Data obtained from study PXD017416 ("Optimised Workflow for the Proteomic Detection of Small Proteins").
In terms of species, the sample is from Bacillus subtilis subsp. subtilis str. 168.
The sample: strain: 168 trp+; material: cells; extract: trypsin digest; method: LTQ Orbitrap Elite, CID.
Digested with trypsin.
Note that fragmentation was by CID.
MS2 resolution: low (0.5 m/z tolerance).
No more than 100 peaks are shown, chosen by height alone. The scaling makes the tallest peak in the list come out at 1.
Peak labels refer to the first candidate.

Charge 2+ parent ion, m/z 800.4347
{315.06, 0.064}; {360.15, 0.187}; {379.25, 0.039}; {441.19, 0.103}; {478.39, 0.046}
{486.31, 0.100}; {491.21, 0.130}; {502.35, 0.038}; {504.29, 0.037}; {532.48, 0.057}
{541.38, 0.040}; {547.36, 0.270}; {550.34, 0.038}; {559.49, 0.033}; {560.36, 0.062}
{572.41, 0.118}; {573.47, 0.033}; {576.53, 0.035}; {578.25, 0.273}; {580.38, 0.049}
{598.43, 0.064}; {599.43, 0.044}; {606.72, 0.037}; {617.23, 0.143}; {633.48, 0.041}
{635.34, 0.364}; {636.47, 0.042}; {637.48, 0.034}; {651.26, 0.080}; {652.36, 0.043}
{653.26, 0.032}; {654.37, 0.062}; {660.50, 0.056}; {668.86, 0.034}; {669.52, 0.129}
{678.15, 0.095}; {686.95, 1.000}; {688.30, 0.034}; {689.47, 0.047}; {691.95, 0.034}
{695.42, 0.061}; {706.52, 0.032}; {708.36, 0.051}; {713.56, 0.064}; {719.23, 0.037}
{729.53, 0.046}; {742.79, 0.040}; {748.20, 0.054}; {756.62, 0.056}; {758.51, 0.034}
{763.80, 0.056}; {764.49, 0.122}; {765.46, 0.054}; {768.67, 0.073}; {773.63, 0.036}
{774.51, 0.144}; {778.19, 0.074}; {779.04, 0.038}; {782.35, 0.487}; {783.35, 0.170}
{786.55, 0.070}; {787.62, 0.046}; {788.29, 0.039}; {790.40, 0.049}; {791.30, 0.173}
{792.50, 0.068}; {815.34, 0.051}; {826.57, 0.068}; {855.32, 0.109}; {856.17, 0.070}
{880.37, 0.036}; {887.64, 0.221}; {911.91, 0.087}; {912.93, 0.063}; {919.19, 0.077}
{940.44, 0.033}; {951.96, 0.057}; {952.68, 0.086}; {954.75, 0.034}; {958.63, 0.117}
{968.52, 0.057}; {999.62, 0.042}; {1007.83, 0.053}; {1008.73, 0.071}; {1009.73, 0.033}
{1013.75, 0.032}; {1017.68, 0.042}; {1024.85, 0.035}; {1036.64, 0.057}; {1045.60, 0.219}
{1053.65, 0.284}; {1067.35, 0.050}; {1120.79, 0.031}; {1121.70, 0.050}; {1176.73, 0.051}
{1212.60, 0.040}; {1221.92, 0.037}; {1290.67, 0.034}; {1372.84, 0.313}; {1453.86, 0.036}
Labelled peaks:
| m/z | ion |
|---|---|
| 379.25 | y3 |
| 547.36 | y5 |
| 660.50 | y6 |
| 678.15 | y13-18^2 |
| 686.95 | y13^2 |
| 695.42 | b7-18 |
| 713.56 | b7 |
| 774.51 | y7 |
| 791.30 | precursor-18^2 |
| 826.57 | b8 |
| 887.64 | y8 |
| 958.63 | y9 |
| 1036.64 | b10-17 |
| 1045.60 | y10 |
| 1053.65 | b10 |
| 1176.73 | y11 |
| 1372.84 | y13 |
| 1453.86 | b14 |
Candidate: [Carbamidomethyl]-GLPVMSAINLPAMTK
Confidence: medium